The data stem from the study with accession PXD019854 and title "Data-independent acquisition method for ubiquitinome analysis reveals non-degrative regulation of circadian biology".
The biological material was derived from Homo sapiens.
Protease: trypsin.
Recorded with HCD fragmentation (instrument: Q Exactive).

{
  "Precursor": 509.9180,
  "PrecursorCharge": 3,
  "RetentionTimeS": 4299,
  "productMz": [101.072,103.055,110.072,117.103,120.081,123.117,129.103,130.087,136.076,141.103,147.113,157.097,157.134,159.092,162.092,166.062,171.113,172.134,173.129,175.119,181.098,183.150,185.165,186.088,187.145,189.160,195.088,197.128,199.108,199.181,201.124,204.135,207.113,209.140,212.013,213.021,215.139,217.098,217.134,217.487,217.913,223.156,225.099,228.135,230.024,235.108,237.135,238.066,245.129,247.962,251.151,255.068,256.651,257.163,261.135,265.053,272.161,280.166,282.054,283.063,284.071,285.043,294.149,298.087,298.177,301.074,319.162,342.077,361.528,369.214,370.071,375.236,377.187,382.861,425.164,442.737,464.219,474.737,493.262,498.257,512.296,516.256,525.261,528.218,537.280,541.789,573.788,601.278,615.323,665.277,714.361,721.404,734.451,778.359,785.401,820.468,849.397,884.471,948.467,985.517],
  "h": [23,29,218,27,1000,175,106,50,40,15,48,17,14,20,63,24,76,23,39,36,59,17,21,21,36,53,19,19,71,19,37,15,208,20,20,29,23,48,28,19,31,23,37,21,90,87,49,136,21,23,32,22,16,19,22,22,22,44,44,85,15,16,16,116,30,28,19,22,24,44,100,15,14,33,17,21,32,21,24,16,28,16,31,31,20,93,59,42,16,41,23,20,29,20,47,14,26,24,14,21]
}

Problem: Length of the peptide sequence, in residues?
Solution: Length: 13 residues.

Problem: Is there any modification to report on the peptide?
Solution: Yes. To report: oxidation on M11 and oxidation on M12.

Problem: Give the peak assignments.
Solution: 147.113 [y1 +K] | 294.149 [y2 +M(ox)] | 528.218 [y4 +SM(ox)] | 665.277 [y5 +H] | 778.359 [y6 +L] | 849.397 [y7 +A] | 948.467 [y8 +V] | 474.737 [y8 2+] | 525.261 [y9 2+ +T] | 573.788 [y10 2+ +P] | 382.861 [y10 3+] | 235.108 [b2 +FS] | 129.103 [y1-H2O] | 130.087 [y1-NH3] | 377.187 [y3-CH4SO] | 464.219 [y4-CH4SO] | 601.278 [y5-CH4SO] | 714.361 [y6-CH4SO] | 785.401 [y7-CH4SO] | 884.471 [y8-CH4SO] | 442.737 [y8-CH4SO 2+] | 985.517 [y9-CH4SO] | 493.262 [y9-CH4SO 2+] | 516.256 [y9-H2O 2+] | 541.789 [y10-CH4SO 2+] | 217.098 [b2-H2O] | 207.113 [a2] | 272.161 [int(TVA)] | 280.166 [int(PTV-H2O)] | 298.177 [int(PTV)] | 369.214 [int(PTVA)] | 110.072 [immonium H] | 120.081 [immonium F]

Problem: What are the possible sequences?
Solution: FSFPTVALHSM(ox)M(ox)K [0.99]